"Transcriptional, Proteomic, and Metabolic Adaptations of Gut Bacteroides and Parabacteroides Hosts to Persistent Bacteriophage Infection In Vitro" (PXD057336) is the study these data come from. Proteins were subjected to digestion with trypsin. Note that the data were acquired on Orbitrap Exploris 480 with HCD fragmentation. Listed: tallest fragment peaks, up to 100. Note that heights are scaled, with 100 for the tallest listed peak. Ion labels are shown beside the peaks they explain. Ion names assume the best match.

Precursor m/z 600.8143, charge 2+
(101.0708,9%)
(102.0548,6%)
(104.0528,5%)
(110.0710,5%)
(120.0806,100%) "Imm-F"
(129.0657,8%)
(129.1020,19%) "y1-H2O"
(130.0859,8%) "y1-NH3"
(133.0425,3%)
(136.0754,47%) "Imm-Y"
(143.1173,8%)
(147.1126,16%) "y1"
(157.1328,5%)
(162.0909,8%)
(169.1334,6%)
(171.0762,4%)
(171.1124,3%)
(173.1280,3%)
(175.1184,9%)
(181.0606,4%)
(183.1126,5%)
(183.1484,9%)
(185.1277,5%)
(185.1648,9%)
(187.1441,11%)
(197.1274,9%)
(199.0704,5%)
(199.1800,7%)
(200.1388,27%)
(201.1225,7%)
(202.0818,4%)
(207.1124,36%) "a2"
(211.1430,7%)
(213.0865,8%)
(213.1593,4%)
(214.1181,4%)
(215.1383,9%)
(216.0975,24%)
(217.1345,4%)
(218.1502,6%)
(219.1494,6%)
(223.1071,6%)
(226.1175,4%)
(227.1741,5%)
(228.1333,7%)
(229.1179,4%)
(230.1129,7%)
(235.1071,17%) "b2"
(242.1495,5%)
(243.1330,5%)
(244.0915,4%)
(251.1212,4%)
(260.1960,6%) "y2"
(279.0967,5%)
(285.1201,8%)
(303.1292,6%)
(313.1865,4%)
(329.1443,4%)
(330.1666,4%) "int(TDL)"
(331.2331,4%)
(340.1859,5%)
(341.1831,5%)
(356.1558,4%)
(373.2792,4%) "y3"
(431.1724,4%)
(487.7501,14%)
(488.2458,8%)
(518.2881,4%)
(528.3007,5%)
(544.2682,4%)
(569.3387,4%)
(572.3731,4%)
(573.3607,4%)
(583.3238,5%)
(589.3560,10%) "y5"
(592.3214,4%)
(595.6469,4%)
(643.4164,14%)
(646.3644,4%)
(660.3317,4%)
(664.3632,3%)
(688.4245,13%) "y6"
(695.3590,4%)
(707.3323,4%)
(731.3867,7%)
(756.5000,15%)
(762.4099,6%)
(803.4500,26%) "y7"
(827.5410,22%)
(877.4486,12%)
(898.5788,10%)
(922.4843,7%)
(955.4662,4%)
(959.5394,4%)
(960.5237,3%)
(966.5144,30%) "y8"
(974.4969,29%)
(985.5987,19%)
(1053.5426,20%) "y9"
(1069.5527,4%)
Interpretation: FSYDVTDLLK, fairly confident, 90%
Elemental formula: C56H85N11O18
Monoisotopic mass: 1199.6074 Da
Matched intensity: 38%
Cleavages seen: 8 of 9
Precursor neutral mass: 1199.614 Da
Order taken from the database: T6-D7